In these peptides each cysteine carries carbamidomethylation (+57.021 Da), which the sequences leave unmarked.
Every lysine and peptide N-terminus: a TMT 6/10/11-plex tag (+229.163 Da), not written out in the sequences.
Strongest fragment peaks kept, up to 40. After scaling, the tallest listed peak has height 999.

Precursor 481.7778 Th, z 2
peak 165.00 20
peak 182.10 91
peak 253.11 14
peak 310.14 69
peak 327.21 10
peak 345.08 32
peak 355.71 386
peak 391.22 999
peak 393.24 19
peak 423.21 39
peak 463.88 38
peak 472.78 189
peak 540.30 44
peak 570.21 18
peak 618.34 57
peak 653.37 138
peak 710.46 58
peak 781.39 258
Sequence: APAAIGAY
Confidence in the match: 99%
Mods: only the fixed ones | Monoisotopic mass: 961.5436 Da | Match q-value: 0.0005 | Measured neutral mass: 961.541 Da | Specificity: one end was not made by the enzyme
Interpreted peaks:
  182.10 y1 +Y
  253.11 y2 +A
  310.14 y3 +G
  423.21 y4 +I
  540.30 b4
  653.37 b5 +I
  710.46 b6 +G
  781.39 b7 +A
  472.78 p-H2O^2

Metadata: Organism of origin: Rattus norvegicus. Recorded for this sample: strain: Han Wistar (RjHan:WI); time: 12 weeks on diet; diet: CDAA and CSAA animals mixed in one TMT plex. Proteins were cut into peptides with trypsin. The fragmentation method was CID, and the measurements were made on Orbitrap Fusion Lumos. The fragment scans are low resolution (about ±0.5 m/z).